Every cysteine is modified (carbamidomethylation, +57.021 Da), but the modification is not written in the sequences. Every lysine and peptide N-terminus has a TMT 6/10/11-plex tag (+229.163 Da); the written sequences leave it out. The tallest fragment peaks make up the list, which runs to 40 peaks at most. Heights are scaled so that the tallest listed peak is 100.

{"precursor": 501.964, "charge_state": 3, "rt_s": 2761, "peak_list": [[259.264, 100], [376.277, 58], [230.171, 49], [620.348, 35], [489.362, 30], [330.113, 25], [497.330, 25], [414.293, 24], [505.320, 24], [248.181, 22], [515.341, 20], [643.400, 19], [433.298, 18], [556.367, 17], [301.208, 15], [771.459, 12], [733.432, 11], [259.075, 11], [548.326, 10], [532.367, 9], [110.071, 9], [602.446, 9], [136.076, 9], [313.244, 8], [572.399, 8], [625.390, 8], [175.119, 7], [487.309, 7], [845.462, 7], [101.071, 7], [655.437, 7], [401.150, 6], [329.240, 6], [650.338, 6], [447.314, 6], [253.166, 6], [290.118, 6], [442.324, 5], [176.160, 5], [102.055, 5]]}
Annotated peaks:
  376.277 y1 +K
  505.320 y2 +E
  253.166 y2²⁺
  620.348 y3 +D
  733.432 y4 +L
  301.208 b1 +A
  414.293 b2 +I
  515.341 b3 +T
  643.400 b4 +Q
  771.459 b5 +Q
  487.309 y2-H2O
  497.330 b3-H2O
  625.390 b4-H2O
  101.071 Imm-Q
  102.055 Imm-E
  230.171 intact tag
Best hit: AITQQLDEK, near certain
PTMs: only the fixed ones; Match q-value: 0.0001; Protein's organism: Bacillus subtilis

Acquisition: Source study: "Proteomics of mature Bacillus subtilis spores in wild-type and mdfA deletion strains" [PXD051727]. The analysed material came from Bacillus subtilis PY79. The sample: strain: PY79; material: mature spores; extract: high pH reversed-phase peptide fraction; fraction: 3. Proteins were proteolysed with trypsin. Acquired on Orbitrap Fusion.